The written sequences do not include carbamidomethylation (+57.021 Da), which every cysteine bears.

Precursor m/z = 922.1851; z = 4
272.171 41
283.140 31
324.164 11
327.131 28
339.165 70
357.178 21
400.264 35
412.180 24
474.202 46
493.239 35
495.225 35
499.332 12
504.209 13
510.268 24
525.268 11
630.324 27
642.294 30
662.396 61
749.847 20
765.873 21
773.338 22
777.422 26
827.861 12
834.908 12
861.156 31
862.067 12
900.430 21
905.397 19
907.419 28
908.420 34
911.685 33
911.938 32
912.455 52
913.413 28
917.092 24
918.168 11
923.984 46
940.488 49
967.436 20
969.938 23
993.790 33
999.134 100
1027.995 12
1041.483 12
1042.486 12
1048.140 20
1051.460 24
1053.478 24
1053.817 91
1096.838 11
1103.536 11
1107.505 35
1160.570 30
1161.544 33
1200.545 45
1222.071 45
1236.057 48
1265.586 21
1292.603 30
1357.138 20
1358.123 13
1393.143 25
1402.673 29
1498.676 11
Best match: (carb)-EVQKYPNAELAWCQEEHKNQGYYDYVKPR
Probability: 90%
Alternative assignments: EVQK(carb)YPNAELAWCQEEHKNQGYYDYVKPR [5%]
Positional isomers that this scan does not fully resolve.
Elemental formula: C164H237N45O51S
Theoretical neutral mass: 3684.7056 Da
Share of listed intensity explained: 38%
From protein: 2-oxoglutarate dehydrogenase complex component E1 (OGDH, Q02218)
Species: Homo sapiens
Measured neutral mass: 3684.711 Da
Fragment ions, taking the likeliest candidate: 272.17 y2 | 283.14 int. PNA | 400.26 y3 | 412.18 int. PNAE | 499.33 y4 | 510.27 b4-18 | 525.27 int. PNAEL | 662.40 y5 | 777.42 y6 | 862.07 y20^3 | 940.49 y7 | 999.13 y24^3 | 1053.48 y25^3 | 1103.54 y8 | 1107.51 y17^2 | 1160.57 y9 | 1200.55 y18^2 | 1236.06 y19^2 | 1292.60 y20^2 | 1357.14 y21^2 | 1402.67 y11

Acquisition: Derived from Homo sapiens. The sample: strain: LoVo. Digestion enzyme: trypsin. Ions fragmented via HCD.